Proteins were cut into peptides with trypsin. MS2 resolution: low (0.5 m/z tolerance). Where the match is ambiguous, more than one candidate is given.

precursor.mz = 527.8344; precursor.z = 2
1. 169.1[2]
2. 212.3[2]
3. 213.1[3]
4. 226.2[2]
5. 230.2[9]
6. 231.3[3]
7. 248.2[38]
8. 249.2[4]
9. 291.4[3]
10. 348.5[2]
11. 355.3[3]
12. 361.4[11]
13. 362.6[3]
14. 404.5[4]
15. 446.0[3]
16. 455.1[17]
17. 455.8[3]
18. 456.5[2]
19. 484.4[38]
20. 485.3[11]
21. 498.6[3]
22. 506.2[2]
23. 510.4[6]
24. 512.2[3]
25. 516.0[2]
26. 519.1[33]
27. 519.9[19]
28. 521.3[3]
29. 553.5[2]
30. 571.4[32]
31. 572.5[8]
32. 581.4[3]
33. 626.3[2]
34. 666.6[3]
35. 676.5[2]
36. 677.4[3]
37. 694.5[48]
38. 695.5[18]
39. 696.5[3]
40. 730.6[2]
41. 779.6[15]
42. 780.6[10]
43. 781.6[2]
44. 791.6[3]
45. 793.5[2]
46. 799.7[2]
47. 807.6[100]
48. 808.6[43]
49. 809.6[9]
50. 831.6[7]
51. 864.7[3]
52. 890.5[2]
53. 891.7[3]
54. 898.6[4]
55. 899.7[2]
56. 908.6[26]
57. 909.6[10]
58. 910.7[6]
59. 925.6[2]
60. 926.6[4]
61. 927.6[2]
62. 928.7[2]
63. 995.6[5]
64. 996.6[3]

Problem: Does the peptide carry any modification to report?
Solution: None to report.

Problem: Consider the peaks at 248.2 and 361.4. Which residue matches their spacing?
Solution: Subtraction gives 113.2, which matches the residue mass of leucine or isoleucine (L/I) (113.1).

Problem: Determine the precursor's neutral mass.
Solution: 1053.654 Da. Working: subtract the proton mass 1.00728 from the m/z, then multiply by 2.

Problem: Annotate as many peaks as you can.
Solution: 230.2 is y2-H2O, 248.2 is y2, 355.3 is b3, 361.4 is y3, 362.6 is y3 M+1, 455.1 is b8++, 484.4 is b4, 485.3 is b4 M+1, 519.1 is parent-H2O++, 571.4 is y5, 572.5 is y5 M+1, 581.4 is b5, 666.6 is a6, 676.5 is b6-H2O, 677.4 is b6-NH3, 694.5 is b6, 695.5 is b6 M+1, 779.6 is a7, 807.6 is b7, 808.6 is b7 M+1, 890.5 is b8-H2O, 898.6 is y8, 899.7 is y8 M+1, 908.6 is b8, 909.6 is b8 M+1

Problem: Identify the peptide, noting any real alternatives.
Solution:
1. RVVEPLITK (confidence 99%)

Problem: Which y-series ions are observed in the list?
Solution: y2, y3, y5 and y8.

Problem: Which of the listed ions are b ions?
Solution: b3, b4, b5, b6, b7 and b8.

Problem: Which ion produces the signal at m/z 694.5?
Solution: What appears at m/z 694.5 is b6, namely the first 6 residues (RVVEPL), charge 1+.